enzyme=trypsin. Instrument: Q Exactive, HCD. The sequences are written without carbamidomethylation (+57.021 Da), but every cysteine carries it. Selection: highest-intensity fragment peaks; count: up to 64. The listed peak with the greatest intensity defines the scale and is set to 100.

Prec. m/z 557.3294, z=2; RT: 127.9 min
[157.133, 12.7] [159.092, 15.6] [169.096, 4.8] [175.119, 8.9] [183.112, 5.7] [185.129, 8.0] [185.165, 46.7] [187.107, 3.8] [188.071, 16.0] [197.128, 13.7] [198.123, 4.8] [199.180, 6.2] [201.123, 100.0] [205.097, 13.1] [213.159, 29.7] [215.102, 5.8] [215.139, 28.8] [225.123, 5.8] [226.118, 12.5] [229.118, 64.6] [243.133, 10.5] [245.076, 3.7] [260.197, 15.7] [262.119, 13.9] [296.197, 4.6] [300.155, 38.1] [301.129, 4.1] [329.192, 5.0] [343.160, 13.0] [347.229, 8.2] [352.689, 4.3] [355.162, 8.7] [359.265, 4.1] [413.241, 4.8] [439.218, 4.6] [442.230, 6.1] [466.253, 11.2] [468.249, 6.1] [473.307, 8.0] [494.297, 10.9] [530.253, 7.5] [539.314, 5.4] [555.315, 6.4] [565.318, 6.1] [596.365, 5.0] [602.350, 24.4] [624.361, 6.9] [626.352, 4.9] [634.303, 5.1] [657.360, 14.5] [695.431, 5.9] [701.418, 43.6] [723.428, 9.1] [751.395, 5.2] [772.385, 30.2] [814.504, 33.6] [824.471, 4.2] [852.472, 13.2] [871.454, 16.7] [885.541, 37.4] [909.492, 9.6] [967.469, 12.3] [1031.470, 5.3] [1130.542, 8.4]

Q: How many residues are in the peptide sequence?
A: 10 residues.

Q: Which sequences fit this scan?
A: DLALVENVIK
Estimated probability: 99%

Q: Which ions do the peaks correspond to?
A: y2 = 260.197, y3 = 359.265, y4 = 473.307, y5 = 602.350, y6 = 701.418, y7 = 814.504, y8 = 885.541, b2 = 229.118, b3 = 300.155, b4 = 413.241, b5-H2O = 494.297, a2 = 201.123, internal LA-CO = 157.133, internal LA = 185.129, internal LV-CO = 185.165, internal LV = 213.159, internal VEN = 343.160, internal VENV = 442.230